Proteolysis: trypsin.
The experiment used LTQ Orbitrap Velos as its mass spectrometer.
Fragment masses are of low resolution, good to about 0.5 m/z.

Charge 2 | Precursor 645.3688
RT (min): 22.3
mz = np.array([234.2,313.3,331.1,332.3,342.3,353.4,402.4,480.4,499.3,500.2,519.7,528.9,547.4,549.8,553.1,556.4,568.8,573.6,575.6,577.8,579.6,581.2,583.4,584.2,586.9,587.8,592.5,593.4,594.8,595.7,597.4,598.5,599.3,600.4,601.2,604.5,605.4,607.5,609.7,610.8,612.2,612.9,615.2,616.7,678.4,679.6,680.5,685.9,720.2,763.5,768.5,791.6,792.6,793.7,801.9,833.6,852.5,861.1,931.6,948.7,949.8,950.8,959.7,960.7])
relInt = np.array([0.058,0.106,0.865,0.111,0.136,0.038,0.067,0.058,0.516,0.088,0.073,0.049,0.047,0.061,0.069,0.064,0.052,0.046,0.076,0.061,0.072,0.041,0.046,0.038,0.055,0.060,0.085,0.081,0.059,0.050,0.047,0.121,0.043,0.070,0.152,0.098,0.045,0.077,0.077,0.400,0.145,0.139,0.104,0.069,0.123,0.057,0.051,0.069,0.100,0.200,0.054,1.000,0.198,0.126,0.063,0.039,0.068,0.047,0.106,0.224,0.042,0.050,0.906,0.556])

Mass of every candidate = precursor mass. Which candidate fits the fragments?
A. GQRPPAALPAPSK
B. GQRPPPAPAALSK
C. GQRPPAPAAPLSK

A.

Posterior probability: 99%
Matched peaks:
* 234.2 = y2+ +SK
* 331.1 = y3+ +P
* 402.4 = y4+ +A
* 499.3 = y5+ +P
* 612.2 = y6+ +L
* 948.7 = y10+
* 342.3 = b3+ +GQR
* 607.5 = b6+ +PPA
* 678.4 = b7+ +A
* 791.6 = b8+ +L
* 959.7 = b10+ +PA
* 313.3 = y3-H2O+
* 833.6 = y9-H2O+
* 763.5 = a8+
* 931.6 = y10-NH3+ or a10+
* 500.2 = y5+ isotope
* 679.6 = b7+ isotope
* 792.6 = b8+ isotope
* 949.8 = y10+ isotope
* 960.7 = b10+ isotope